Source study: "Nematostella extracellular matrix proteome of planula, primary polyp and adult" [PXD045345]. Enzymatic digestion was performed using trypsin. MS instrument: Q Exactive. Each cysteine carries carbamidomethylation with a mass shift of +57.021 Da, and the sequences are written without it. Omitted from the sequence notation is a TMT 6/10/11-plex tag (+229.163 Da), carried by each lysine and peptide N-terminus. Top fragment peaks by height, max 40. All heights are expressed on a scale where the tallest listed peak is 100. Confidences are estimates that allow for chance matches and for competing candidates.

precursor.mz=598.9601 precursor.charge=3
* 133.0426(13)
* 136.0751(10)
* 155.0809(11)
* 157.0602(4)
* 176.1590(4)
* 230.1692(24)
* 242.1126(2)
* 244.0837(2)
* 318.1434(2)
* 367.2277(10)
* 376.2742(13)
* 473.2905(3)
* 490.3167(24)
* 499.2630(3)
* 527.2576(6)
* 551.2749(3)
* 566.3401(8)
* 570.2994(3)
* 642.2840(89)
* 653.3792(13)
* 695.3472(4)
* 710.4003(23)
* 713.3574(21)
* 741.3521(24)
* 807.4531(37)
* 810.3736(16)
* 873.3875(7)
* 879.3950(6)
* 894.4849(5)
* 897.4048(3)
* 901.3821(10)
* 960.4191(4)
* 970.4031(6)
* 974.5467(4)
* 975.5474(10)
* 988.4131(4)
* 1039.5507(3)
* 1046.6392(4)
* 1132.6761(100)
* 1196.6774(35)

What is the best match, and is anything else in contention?
HCDVCSPGYNK
ID confidence: 0.99
Could also be: -

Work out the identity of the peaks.
133.0426 [Imm-C(cam)]; 136.0751 [Imm-Y]; 155.0809 [int PG]; 230.1692 [tag ion]; 242.1126 [int SPG]; 318.1434 [int PGY]; 367.2277 [b1]; 376.2742 [y1]; 473.2905 [y2-NH3]; 490.3167 [y2]; 499.2630 [a2]; 527.2576 [b2]; 642.2840 [b3]; 653.3792 [y3]; 710.4003 [y4]; 713.3574 [a4]; 741.3521 [b4]; 807.4531 [y5]; 873.3875 [a5]; 894.4849 [y6]; 901.3821 [b5]; 960.4191 [a6]; 970.4031 [b6-H2O]; 988.4131 [b6]

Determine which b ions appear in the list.
b1, b2, b3, b4, b5 and b6.

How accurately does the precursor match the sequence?
The calculated m/z comes out at 598.9604, for an error of -0.6 ppm.